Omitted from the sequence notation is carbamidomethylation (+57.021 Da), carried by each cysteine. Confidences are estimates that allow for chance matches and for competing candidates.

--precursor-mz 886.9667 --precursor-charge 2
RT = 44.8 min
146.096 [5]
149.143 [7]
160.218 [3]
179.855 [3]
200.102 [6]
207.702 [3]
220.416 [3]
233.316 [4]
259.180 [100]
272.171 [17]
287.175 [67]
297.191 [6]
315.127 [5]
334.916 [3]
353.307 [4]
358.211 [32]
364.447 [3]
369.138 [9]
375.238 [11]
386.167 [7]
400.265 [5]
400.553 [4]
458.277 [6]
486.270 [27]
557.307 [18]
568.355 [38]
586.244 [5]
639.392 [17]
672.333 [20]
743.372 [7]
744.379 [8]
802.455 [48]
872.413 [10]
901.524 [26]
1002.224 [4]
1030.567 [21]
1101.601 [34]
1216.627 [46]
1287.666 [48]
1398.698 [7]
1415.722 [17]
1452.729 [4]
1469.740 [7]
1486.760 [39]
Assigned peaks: [(272.171, "y2"), (400.265, "y3"), (568.355, "y5"), (639.392, "y6"), (802.455, "y7"), (901.524, "y8"), (1030.567, "y9"), (1101.601, "y10"), (1216.627, "y11"), (1287.666, "y12"), (1415.722, "y13"), (1486.760, "y14"), (287.175, "b2"), (358.211, "b3"), (486.270, "b4"), (557.307, "b5"), (672.333, "b6"), (743.372, "b7"), (872.413, "b8"), (1398.698, "y13-NH3"), (1469.740, "y14-NH3"), (146.096, "a1"), (259.180, "a2"), (458.277, "a4"), (200.102, "internal-AQ"), (297.191, "internal-PAK"), (315.127, "internal-QAD"), (386.167, "internal-AQAD")]
Proposed peptide: (+26.02)-FLAQADAEVYAPAKPR
Posterior probability: 0.85
Could also be: none
Explained intensity: 90%; From protein: RagB/SusD domain protein (Fjoh_4815, A5FAF6); Position in protein: 166-181; Measured neutral mass: 1771.919 Da; Stretches of unproven order: F1-L2, P12-A13, P15-R16

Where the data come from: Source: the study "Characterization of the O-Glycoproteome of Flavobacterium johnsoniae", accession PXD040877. Sample source (organism): Flavobacterium johnsoniae UW101. Sample details: strain: UW101; extract: SDS-PAGE gel bands, trypsin digest. Proteolytic enzyme: trypsin. Instrument | Orbitrap Fusion Lumos.